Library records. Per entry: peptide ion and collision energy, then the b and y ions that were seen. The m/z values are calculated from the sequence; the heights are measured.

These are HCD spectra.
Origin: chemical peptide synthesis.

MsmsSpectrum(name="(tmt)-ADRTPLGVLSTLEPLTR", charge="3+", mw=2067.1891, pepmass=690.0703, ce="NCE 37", mz_values=[175.119, 286.671, 416.234, 470.774, 486.303, 520.309, 572.335, 576.851, 615.346, 620.367, 670.890, 727.432, 728.430, 791.954, 826.988, 829.478, 916.510, 1029.594, 1039.610, 1185.684], intensity_values=[58, 17, 17, 25, 100, 33, 8, 33, 17, 33, 42, 33, 33, 92, 8, 50, 50, 25, 8, 8], annotation=["y1", "b3²⁺", "b2", "b7²⁺", "y4", "b8²⁺", "b3", "b9²⁺", "y5", "b10²⁺", "b11²⁺", "b12²⁺", "y6", "b13²⁺", "y15²⁺", "y7", "y8", "y9", "b8", "y11"])

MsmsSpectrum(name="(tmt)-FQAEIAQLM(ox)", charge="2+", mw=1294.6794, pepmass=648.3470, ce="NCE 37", mz_values=[166.053, 279.137, 377.239, 505.297, 576.334, 705.377, 818.461, 889.498, 1017.557, 1130.641], intensity_values=[46, 23, 6, 13, 17, 100, 50, 42, 26, 2], annotation=["y1", "y2", "b1", "b2", "b3", "b4", "b5", "b6", "b7", "b8"])

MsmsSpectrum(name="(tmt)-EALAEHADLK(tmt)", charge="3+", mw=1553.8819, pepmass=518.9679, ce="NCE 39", mz_values=[359.213, 376.276, 406.745, 430.250, 440.740, 471.266, 476.258, 489.360, 506.785, 533.772, 543.334, 590.314, 604.387, 614.371, 675.424, 743.414, 812.483, 880.473, 941.525], intensity_values=[28, 78, 28, 52, 57, 1, 7, 91, 1, 25, 63, 1, 67, 72, 63, 100, 5, 1, 1], annotation=["b1", "y1", "y5²⁺", "b2", "b6²⁺", "y6²⁺", "b7²⁺", "y2", "y7²⁺", "b8²⁺", "b3", "b9²⁺", "y3", "b4", "y4", "b5", "y5", "b6", "y6"])

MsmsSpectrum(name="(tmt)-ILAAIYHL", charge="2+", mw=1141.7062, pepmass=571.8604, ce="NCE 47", mz_values=[132.102, 269.161, 343.254, 432.224, 456.338, 527.375, 598.413, 687.382, 711.497], intensity_values=[1, 24, 35, 1, 40, 82, 100, 4, 14], annotation=["y1", "y2", "b1", "y3", "b2", "b3", "b4", "y6", "b5"])

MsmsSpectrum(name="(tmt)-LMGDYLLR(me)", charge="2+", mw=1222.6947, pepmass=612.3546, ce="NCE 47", mz_values=[189.135, 302.219, 343.254, 415.303, 474.295, 531.316, 578.366, 646.343, 693.393, 750.414, 809.406, 881.455, 922.491], intensity_values=[72, 5, 26, 3, 10, 6, 29, 100, 1, 4, 22, 6, 5], annotation=["y1", "y2", "b1", "y3", "b2", "b3", "y4", "b4", "y5", "y6", "b5", "y7", "b6"])

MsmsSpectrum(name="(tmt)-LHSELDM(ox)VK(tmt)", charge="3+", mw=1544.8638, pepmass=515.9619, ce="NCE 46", mz_values=[240.660, 284.176, 343.254, 348.698, 376.276, 405.240, 462.753, 475.344, 480.313, 567.345, 622.380, 696.388, 737.406, 809.472, 924.499], intensity_values=[73, 41, 100, 24, 94, 3, 9, 43, 63, 23, 2, 21, 1, 2, 5], annotation=["b2²⁺", "b3²⁺", "b1", "b4²⁺", "y1", "b5²⁺", "b6²⁺", "y2", "b2", "b3", "y3", "b4", "y4", "b5", "b6"])

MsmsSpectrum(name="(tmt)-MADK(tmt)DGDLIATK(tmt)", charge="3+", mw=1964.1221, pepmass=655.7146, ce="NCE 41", mz_values=[361.211, 376.276, 432.248, 452.770, 477.323, 510.283, 538.794, 547.275, 548.361, 596.308, 652.850, 661.445, 709.392, 709.935, 744.910, 767.448, 774.529, 795.434, 802.967, 889.556, 946.577, 1019.560, 1061.604, 1191.608, 1304.692, 1417.776], intensity_values=[13, 23, 6, 2, 21, 26, 3, 28, 35, 100, 24, 13, 13, 12, 6, 3, 17, 2, 5, 2, 12, 4, 4, 9, 3, 2], annotation=["b1", "y1", "b2", "b4²⁺", "y2", "b5²⁺", "b6²⁺", "b3", "y3", "b7²⁺", "b8²⁺", "y4", "b9²⁺", "y9²⁺", "b10²⁺", "y10²⁺", "y5", "b11²⁺", "y11²⁺", "y6", "y7", "b5", "y8", "b7", "b8", "b9"])

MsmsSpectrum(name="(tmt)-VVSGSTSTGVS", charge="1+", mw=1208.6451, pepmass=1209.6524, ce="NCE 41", mz_values=[329.239, 428.307, 515.339, 572.361, 659.393, 760.440, 847.472], intensity_values=[100, 34, 22, 18, 17, 8, 5], annotation=["b1", "b2", "b3", "b4", "b5", "b6", "b7"])

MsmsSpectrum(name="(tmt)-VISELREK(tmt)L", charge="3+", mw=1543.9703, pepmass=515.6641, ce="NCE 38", mz_values=[132.102, 329.239, 387.755, 442.323, 444.297, 464.295, 489.360, 528.816, 529.355, 552.335, 608.877, 618.402, 658.397, 771.481], intensity_values=[3, 17, 14, 14, 100, 7, 12, 3, 14, 4, 15, 15, 58, 4], annotation=["y1", "b1", "y4²⁺", "b2", "y5²⁺", "b6²⁺", "y2", "b7²⁺", "b3", "y7²⁺", "y8²⁺", "y3", "b4", "b5"])

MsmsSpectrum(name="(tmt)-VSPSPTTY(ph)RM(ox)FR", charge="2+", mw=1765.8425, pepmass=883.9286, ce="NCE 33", mz_values=[175.119, 322.187, 329.239, 416.271, 469.223, 584.254, 600.355, 625.324, 627.771, 649.821, 676.297, 719.813, 796.873, 798.456, 1167.502, 1351.586, 1438.619], intensity_values=[26, 14, 100, 100, 5, 3, 28, 2, 3, 4, 12, 28, 8, 3, 4, 8, 5], annotation=["y1", "y2", "b1", "b2", "y3", "y8²⁺", "b4", "y4", "y9²⁺", "b9²⁺", "y10²⁺", "y11²⁺", "b11²⁺", "b6", "y8", "y10", "y11"])

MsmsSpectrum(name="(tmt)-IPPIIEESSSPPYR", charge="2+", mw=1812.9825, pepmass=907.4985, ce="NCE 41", mz_values=[175.119, 338.182, 343.254, 435.235, 440.307, 532.288, 619.320, 650.444, 687.849, 706.352, 736.375, 763.528, 793.384, 922.427, 1051.469, 1164.553, 1277.637, 1374.690, 1471.743], intensity_values=[38, 4, 100, 9, 6, 85, 21, 10, 2, 14, 7, 4, 49, 56, 43, 51, 19, 34, 80], annotation=["y1", "y2", "b1", "y3", "b2", "y4", "y5", "b4", "y12²⁺", "y6", "y13²⁺", "b5", "y7", "y8", "y9", "y10", "y11", "y12", "y13"])

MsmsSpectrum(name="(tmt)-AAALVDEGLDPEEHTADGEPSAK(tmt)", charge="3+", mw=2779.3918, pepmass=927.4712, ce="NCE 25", mz_values=[301.207, 372.244, 376.276, 443.282, 447.313, 534.345, 556.366, 621.320, 631.398, 655.434, 685.841, 760.440, 770.461, 798.889, 817.462, 838.920, 856.402, 889.444, 899.504, 924.962, 932.489, 941.455, 956.525, 982.476, 1003.526, 1005.976, 1010.987, 1063.490, 1069.609, 1075.508, 1104.573, 1113.024, 1169.566, 1184.636, 1203.069, 1205.085, 1240.603, 1241.632, 1410.731, 1539.774, 1596.770], intensity_values=[3, 3, 6, 4, 2, 2, 6, 17, 48, 8, 9, 3, 15, 100, 29, 17, 6, 21, 7, 12, 14, 6, 4, 33, 18, 10, 4, 3, 7, 38, 16, 2, 2, 56, 2, 1, 2, 5, 3, 5, 1], annotation=["b1", "b2", "y1", "b3", "y2", "y3", "b4", "y10²⁺", "y4", "b5", "y11²⁺", "y5", "b6", "y13²⁺", "y6", "b14²⁺", "y14²⁺", "b15²⁺", "b7", "b16²⁺", "y7", "y16²⁺", "b8", "b17²⁺", "y8", "y17²⁺", "b18²⁺", "y18²⁺", "b9", "b19²⁺", "y9", "y19²⁺", "y20²⁺", "b10", "b22²⁺", "y21²⁺", "y22²⁺", "y10", "b12", "b13", "y13"])